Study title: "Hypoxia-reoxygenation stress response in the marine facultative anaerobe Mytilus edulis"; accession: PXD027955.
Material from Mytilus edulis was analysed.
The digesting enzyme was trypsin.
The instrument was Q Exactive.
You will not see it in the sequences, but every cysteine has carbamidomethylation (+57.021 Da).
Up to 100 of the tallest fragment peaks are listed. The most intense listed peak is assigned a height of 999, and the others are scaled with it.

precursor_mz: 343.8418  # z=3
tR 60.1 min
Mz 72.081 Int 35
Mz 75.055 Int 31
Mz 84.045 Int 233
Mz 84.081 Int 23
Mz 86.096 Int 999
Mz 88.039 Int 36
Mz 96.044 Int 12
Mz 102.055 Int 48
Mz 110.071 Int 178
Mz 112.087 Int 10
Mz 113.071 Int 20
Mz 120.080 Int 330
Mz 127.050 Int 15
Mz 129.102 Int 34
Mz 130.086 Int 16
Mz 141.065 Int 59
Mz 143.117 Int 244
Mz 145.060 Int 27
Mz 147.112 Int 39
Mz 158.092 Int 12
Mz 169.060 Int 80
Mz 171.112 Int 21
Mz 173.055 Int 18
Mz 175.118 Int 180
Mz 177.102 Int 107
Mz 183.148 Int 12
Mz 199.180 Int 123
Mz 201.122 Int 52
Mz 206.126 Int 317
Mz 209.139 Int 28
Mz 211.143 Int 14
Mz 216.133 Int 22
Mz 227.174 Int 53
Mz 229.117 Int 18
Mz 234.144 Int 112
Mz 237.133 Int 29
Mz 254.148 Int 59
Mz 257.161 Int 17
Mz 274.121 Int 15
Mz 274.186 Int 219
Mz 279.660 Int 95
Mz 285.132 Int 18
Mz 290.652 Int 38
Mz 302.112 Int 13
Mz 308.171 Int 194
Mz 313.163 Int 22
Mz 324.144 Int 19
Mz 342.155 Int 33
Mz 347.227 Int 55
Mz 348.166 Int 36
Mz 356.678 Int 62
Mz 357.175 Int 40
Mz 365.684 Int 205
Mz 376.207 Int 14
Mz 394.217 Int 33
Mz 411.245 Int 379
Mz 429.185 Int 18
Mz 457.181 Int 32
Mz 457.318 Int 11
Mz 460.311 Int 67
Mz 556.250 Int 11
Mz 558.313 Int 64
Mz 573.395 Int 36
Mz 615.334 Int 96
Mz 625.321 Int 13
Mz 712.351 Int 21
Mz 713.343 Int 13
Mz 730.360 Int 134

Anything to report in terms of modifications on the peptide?
No.

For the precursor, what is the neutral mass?
The value is 1028.504 Da, the product of (m/z − 1.00728) and 3.

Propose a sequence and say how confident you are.
EGIDGFHVR
Chance of being right: 0.99
Alternatives: none in contention

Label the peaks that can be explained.
immonium L/I 86.096 | y3 411.245 | immonium F 120.080 | y3^2+ 206.126 | int(GI-CO) 143.117 | immonium E-H2O 84.045 | y2 274.186 | y6^2+ 365.684 | y5^2+ 308.171 | y1 175.118 | immonium H 110.071 | y6 730.360 | y5 615.334 | y4^2+ 279.660 | b2-H2O 169.060 | y4 558.313 | y6-H2O^2+ 356.678 | int(ID-CO) 201.122 | a1 102.055 | immonium D 88.039 | immonium V 72.081 | y3-NH3 394.217 | int(GFH) 342.155 | int(DGFH) 457.181 | int(HV) 237.133 | int(HV-CO) 209.139 | int(DG-CO) 145.060 | int(GI) 171.112 | y6-H2O 712.351 | int(DG) 173.055 | int(ID) 229.117 | int(FH) 285.132 | y2-NH3 257.161 | y1-NH3 158.092 | immonium R-NH3 112.087

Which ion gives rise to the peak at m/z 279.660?
mz=279.660; ion=y4^2+; description=the last 4 residues (FHVR), charge 2+

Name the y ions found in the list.
y1, y2, y3, y4, y5 and y6.